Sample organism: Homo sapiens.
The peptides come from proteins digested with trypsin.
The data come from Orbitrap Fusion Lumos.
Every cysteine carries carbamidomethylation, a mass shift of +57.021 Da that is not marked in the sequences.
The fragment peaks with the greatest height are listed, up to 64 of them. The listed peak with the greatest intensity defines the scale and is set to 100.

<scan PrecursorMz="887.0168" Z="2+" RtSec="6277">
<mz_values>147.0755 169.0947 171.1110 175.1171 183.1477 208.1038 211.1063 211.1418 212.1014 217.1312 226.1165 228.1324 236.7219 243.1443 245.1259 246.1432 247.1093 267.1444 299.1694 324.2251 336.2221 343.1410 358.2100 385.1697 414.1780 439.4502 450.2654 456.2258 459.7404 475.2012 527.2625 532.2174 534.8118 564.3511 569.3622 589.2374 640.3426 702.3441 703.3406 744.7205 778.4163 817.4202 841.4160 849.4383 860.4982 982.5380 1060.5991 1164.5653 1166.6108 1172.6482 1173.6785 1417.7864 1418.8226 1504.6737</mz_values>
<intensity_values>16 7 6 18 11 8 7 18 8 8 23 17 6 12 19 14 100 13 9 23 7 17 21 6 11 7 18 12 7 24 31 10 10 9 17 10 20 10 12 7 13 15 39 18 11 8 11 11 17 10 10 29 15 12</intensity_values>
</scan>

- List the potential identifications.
  LNKPFLFDTKPLIVQ
Chance of being right: 0.99

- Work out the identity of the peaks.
  y1 at 147.0755 | b2-NH3 at 211.1063 | b2 at 228.1324 | y2 at 246.1432 | y5 at 569.3622 | b7 at 860.4982 | y9 at 1060.5991 | y10 at 1173.6785

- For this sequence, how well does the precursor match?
  Calculation gives m/z 887.0191, hence an error of -2.6 ppm.

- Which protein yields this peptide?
  Calnexin (CANX, P27824), residues 135 to 149.

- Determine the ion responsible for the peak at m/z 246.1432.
  The peak at m/z 246.1432 belongs to y2, i.e. the last 2 residues (VQ), charge 1+.